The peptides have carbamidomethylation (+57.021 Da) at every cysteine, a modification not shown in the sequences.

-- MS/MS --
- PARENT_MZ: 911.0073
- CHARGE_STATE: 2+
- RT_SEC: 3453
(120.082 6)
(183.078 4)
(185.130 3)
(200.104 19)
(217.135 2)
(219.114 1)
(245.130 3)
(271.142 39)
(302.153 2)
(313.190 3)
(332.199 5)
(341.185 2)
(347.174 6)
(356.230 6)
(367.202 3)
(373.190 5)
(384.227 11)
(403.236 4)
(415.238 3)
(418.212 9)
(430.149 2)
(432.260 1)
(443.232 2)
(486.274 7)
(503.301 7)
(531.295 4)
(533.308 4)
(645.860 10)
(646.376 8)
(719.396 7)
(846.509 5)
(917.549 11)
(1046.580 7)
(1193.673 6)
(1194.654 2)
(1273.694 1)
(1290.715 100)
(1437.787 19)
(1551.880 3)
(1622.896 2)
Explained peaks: 432.260 y4 | 533.308 y5 | 846.509 y8 | 917.549 y9 | 1290.715 y12 | 645.860 y12++ | 1437.787 y13 | 719.396 y13++ | 200.104 b2 | 271.142 b3 | 384.227 b4 | 531.295 b5 | 415.238 y4-NH3 | 1273.694 y12-NH3 | 183.078 b2-NH3 | 367.202 b4-NH3 | 356.230 a4 | 503.301 a5 | 185.130 int. AL | 217.135 int. FP-CO | 245.130 int. FP | 313.190 int. QAL | 332.199 int. ALF | 120.082 immonium F
ID: AQALFPFEASLLTSVAR
Match confidence: very high, 99%
Formula: C84H133N21O24
Calculated mass: 1819.9832 Da
Intensity explained: 81%
Bond coverage: 8 of 16
Protein: Dapper homolog 2 (DACT2, Q5SW24)
Position in protein: 587-603
Measured neutral mass: 1820.000 Da
Order not shown by the fragments: A1-Q2, P6-E8, S10-L12, S14-R17

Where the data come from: The sample originates from Homo sapiens. Fragmentation used: HCD.